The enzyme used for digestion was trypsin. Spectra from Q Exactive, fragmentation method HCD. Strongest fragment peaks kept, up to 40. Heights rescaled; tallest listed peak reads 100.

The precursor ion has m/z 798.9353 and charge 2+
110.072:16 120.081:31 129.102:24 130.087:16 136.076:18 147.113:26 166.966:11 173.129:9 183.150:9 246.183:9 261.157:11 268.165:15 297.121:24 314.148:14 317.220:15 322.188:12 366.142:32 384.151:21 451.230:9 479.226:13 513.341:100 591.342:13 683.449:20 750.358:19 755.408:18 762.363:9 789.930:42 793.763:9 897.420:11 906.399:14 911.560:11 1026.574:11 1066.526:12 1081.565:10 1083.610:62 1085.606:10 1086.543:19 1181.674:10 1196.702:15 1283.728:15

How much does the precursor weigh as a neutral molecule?
First m/z − 1.00728, then × 2: 1595.856 Da.

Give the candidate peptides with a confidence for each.
QGQSLGDLDGIPVAVK (0.99)

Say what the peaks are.
129.10 is y1-H2O, 130.09 is y1-NH3, 147.11 is y1, 246.18 is y2, 268.17 is GIP internal, 297.12 is b3-NH3, 314.15 is b3, 317.22 is y3, 384.15 is b4-NH3, 513.34 is y5, 683.45 is y7, 789.93 is precursor-H2O++, 911.56 is y9, 1066.53 is b11-H2O, 1083.61 is y11, 1196.70 is y12, 1283.73 is y13

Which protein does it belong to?
Glutamyl-tRNA(Gln) amidotransferase subunit A, mitochondrial (Qrsl1, Q9CZN8), residues 61 to 76.

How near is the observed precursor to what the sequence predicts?
theoretical_mz=798.9332; error=+2.6 ppm.

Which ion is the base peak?
What appears at m/z 513.341 is y5, namely the last 5 residues (PVAVK), charge 1+.